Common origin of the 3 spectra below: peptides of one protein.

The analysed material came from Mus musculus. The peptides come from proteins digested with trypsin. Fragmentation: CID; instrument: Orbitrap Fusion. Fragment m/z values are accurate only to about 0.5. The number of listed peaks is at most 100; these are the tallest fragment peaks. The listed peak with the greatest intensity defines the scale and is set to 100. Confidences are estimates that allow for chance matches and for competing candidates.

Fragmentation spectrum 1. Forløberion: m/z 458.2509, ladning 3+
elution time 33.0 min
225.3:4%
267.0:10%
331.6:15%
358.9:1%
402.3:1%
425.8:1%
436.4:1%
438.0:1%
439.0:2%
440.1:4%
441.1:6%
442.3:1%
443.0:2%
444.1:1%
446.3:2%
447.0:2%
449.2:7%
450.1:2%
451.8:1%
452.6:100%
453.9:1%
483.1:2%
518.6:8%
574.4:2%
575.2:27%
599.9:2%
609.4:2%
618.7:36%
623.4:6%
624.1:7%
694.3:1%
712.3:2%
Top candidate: HSLASTDEK(tmt)R
Confidence: 99%
Alternatives: -
What each peak is:
452.6,parent-H2O 3+
618.7,y9 2+
575.2,y8 2+
331.6,y3 2+
267.0,y2 2+
518.6,y7 2+
225.3,b2
712.3,b7
599.9,b9 2+
483.1,y6 2+

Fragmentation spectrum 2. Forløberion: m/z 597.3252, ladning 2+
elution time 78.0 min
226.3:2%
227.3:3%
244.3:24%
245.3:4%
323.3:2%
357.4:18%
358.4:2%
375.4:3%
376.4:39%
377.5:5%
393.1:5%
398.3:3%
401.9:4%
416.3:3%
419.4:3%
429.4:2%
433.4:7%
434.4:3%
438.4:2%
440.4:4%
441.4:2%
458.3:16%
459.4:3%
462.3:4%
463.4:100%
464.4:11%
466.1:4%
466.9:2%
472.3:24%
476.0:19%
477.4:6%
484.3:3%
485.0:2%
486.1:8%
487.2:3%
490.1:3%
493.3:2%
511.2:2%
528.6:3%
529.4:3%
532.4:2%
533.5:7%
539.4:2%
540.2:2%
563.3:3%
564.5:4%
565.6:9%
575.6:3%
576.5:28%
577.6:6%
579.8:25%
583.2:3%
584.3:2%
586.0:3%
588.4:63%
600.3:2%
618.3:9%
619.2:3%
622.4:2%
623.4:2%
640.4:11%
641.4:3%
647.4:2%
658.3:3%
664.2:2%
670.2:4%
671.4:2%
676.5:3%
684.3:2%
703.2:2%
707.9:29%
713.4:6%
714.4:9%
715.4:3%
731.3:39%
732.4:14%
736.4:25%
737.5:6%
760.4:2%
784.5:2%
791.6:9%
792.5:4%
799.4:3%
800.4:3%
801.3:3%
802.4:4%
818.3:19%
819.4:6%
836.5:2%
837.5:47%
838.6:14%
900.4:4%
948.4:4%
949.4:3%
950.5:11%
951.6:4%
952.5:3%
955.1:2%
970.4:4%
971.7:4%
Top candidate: DQITC(cam)ISK(tmt)
Confidence: 99%
Alternatives: -
What each peak is:
463.4,y2
588.4,parent-H2O 2+
837.5,y5
731.3,b6
376.4,y1
576.5,y3
736.4,y4
244.3,b2
818.3,b7
476.0,y6 2+
357.4,b3
458.3,b4
732.4,b6 13C
838.6,y5 13C
950.5,y6
464.4,y2 13C
714.4,b6-NH3
618.3,b5
713.4,b6-H2O
577.6,y3 13C
737.5,y4 13C
377.5,y1 13C
951.6,y6 13C
440.4,b4-H2O
800.4,b7-H2O
715.4,b6-NH3 13C
619.2,b5 13C
459.4,b4 13C

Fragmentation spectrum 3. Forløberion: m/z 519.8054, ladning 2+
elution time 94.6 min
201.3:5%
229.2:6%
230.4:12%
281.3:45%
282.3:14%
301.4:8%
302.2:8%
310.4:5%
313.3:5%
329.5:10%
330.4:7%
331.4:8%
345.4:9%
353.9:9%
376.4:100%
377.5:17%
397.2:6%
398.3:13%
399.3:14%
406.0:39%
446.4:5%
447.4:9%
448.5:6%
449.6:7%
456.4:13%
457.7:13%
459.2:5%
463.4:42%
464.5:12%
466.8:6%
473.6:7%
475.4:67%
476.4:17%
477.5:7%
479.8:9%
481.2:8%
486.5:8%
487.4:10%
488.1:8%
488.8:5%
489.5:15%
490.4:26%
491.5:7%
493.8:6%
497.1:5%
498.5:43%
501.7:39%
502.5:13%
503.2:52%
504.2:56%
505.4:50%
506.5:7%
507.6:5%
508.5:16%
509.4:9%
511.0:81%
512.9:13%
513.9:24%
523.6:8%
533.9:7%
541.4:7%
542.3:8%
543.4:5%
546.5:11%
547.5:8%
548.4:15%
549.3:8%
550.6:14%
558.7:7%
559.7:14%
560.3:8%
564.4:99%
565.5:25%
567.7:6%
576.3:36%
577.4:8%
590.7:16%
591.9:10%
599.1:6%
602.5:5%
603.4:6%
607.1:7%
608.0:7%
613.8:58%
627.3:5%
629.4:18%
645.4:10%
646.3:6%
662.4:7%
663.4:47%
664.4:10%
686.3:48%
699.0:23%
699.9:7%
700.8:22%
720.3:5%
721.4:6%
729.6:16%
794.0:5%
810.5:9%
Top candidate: DIFVTSK(tmt)
Confidence: 85%
Alternatives: none of these (15%)
What each peak is:
376.4,y1 or b3
564.4,y3
511.0,parent-H2O 2+
475.4,b4
663.4,y4 or b6
463.4,y2
406.0,y5 2+
576.3,b5
565.5,y3 13C
476.4,b4 13C
464.5,y2 13C
810.5,y5
577.4,b5 13C
229.2,b2
201.3,a2
446.4,y2-NH3

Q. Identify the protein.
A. Prolow-density lipoprotein receptor-related protein 1 (Lrp1, Q91ZX7).